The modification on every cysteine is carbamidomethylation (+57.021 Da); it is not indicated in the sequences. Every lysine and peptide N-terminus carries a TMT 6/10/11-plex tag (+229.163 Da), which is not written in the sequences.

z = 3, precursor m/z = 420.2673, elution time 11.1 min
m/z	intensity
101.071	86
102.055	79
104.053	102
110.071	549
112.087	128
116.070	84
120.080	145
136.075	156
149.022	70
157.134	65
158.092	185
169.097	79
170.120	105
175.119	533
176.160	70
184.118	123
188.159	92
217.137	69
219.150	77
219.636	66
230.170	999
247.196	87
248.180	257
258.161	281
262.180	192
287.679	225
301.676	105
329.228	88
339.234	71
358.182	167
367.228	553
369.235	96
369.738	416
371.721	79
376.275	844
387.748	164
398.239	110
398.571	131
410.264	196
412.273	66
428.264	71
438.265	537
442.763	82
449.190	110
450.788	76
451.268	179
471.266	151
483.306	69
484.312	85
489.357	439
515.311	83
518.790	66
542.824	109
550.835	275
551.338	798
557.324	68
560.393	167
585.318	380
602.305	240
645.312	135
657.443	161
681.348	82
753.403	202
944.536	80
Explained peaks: y1 376.275; y2 489.357; y3 560.393; y4 657.443; y4(2+) 329.228; y6(2+) 450.788; b2 515.311; b2(2+) 258.161; b3(2+) 301.676; b3-NH3 585.318; b5-NH3 753.403; imm(E) 102.055; imm(R-NH3) 112.087; intact tag 230.170
Best hit: ERSPALK
Conf.: 0.99
PTMs: only the fixed ones; Monoisotopic mass: 1257.7811 Da; Precursor error: -0.8 ppm; Intensity explained: 32%; Cleavages seen: 6 of 6; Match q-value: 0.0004; Residues the ladder does not order: none

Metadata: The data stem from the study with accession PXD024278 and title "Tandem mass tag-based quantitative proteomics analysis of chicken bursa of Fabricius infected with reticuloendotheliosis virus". The sample derives from Gallus gallus. Recorded for this sample: strain: specific-pathogen-free chicken; material: bursa of Fabricius; fraction: 5. The digest was prepared with trypsin. Mass spectrometer Q Exactive Plus, fragmentation HCD.